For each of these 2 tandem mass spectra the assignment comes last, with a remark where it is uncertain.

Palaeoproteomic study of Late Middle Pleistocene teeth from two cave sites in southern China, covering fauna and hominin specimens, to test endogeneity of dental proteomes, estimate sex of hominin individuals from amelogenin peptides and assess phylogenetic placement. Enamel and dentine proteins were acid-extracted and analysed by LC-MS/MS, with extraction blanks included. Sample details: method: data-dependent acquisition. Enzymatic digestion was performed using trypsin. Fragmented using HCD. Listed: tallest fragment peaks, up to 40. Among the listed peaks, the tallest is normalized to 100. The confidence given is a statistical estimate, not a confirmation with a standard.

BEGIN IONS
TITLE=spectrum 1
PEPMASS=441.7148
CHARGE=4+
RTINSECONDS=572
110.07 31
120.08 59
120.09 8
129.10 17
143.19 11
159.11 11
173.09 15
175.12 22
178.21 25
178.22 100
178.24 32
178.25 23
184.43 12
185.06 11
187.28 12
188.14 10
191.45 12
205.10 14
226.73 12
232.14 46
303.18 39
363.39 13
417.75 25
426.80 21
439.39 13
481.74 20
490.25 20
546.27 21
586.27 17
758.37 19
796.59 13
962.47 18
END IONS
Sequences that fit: {"FGQGVHHAAGQAGNEAGR": "90%"}
Monoisotopic mass: 1762.8248 Da | Backbone bonds with an ion: 6 of 17 | Protein match: Suprabasin (SBSN, Q6UWP8) | Order not fixed by the main ion series: F1-G2, Q3-G10, Q11-G13, N14-E15
Peaks accounted for: 110.07 (immonium H), 120.08 (immonium F), 175.12 (y1), 205.10 (b2), 232.14 (y2), 303.18 (y3), 481.74 (b10++), 546.27 (y5), 586.27 (y6-NH3), 962.47 (b10)

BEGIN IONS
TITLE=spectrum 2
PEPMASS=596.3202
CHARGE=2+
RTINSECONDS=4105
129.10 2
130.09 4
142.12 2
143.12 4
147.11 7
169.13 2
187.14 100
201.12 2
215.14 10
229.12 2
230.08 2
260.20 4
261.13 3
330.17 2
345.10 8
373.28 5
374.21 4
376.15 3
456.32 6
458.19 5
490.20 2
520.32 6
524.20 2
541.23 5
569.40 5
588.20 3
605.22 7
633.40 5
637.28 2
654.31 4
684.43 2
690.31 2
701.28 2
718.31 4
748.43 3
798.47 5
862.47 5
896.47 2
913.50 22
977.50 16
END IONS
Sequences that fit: no peptide assigned